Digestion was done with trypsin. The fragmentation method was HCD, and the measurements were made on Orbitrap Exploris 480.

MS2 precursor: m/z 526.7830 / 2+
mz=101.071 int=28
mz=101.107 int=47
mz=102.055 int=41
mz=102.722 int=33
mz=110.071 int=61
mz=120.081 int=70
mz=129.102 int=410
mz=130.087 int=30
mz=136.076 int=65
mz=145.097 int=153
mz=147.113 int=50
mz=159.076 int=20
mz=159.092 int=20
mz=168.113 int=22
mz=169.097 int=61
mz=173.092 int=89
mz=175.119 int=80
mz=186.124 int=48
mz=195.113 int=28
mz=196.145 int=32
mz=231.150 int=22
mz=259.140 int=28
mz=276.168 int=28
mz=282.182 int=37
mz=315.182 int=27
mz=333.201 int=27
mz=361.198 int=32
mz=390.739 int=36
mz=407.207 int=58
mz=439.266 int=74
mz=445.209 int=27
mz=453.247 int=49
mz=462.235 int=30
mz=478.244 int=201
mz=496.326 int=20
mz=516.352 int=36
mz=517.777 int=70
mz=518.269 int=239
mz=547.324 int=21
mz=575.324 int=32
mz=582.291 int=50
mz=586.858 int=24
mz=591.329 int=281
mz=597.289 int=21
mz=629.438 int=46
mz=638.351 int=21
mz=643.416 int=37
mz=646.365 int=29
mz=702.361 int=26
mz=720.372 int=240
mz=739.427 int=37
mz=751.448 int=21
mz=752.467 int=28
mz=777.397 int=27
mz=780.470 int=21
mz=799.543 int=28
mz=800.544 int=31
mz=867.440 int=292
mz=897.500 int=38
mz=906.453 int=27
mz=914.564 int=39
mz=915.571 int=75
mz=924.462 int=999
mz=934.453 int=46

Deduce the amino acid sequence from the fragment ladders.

The uncharged mass of the precursor at m/z 526.7830 (2+) is 1051.551 Da.

y series (read from the C-terminus; start 19.018, water plus a proton):
y1 175.119: +156.101 = R
y2 276.168: +101.049 = T
y3 407.207: +131.039 = M
y4 478.244: +71.037 = A
y5 591.329: +113.085 = L/I
y6 720.372: +129.043 = E
y7 867.440: +147.068 = F
y8 924.462: +57.022 = G
Subtracting the last y ion from MH+: 128.10 = K

Reading from the N-terminal end, the b series starts at a proton (1.007):
b2 186.124: +185.117 = possibly G + K (order not shown)
b4 462.235: +276.111 = possibly E + F (order not shown)
b5 575.324: +113.089 = L/I
b7 777.397: +202.073 = possibly A + M, or C + V, or D + S (order not shown)
How far from the last b ion to MH+ minus water? 257.15 = possibly E + K, or R + T (order not shown)

So the match is KGFELAMTR, and its mass works out to 1051.548 Da. Telling L from I takes more than these masses.

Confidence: 0.99
Peak labels: 101.107 a1, 102.055 imm(E), 120.081 imm(F), 168.113 b2-H2O, 169.097 b2-NH3, 175.119 y1, 186.124 b2, 259.140 y2-NH3, 276.168 y2, 315.182 b3-H2O, 407.207 y3, 445.209 b4-NH3, 462.235 b4, 478.244 y4, 517.777 prec-H2O++, 518.269 prec-NH3++, 547.324 a5, 575.324 b5, 591.329 y5, 702.361 y6-H2O, 720.372 y6, 777.397 b7, 867.440 y7, 906.453 y8-H2O, 924.462 y8